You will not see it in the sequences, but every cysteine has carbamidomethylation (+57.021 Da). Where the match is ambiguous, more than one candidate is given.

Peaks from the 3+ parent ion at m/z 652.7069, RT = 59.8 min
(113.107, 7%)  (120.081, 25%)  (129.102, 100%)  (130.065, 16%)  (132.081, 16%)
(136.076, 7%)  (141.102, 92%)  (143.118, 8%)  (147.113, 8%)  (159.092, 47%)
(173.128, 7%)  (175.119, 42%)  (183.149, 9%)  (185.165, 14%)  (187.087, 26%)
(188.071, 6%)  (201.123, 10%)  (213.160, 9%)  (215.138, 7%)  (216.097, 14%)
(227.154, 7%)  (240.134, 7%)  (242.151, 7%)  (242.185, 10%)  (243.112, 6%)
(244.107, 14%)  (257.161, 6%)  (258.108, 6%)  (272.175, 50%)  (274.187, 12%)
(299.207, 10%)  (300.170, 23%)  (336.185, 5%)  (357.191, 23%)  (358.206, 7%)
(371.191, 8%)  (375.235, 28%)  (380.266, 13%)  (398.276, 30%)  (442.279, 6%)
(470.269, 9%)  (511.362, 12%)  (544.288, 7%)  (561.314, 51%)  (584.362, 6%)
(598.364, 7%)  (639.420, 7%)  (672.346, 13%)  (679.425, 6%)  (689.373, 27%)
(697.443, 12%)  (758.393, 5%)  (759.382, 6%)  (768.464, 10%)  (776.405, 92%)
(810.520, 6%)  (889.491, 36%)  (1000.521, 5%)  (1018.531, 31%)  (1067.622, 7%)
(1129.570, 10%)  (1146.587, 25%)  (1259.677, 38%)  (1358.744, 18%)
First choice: LWGLKVLQELSQWTVR
How sure: confident, 99%
Chemical formula: C92H146N24O23 | Calculated mass: 1955.0993 Da | Mass error: -0.2 ppm | Share of listed intensity explained: 65% | Bonds covered: 13 of 15 | Observed mass: 1955.099 Da | Order not shown by the fragments: L1-W2, L4-K5
Labelled peaks:
- y6, 776.405
- y4, 561.314
- a2, 272.175
- imm W, 159.092
- y1, 175.119
- y10, 1259.677
- y7, 889.491
- y8, 1018.531
- int GLKV, 398.276
- y3, 375.235
- y5, 689.373
- y9, 1146.587
- b2, 300.170
- b3, 357.191
- y11, 1358.744
- int VL-CO, 185.165
- int SQ, 216.097
- int WG, 244.107
- y5-NH3, 672.346
- b6, 697.443
- y2, 274.187
- int LS, 201.123
- y9-NH3, 1129.570
- int GLK, 299.207
- int LK, 242.185
- int VL, 213.160
- int LQE, 371.191
- int LQ, 242.151
- b9, 1067.622
- y3-NH3, 358.206
- y4-NH3, 544.288
- int LS-CO, 173.128
- b7, 810.520
- b6-H2O, 679.425
- y2-NH3, 257.161
- y6-NH3, 759.382
- int QE, 258.108
- y5-H2O 2+, 336.185
- y6-H2O, 758.393
- y8-H2O, 1000.521

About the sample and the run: Sample details: run type: standard. Fragmented by HCD. No biological sample was used; the peptides were synthesised.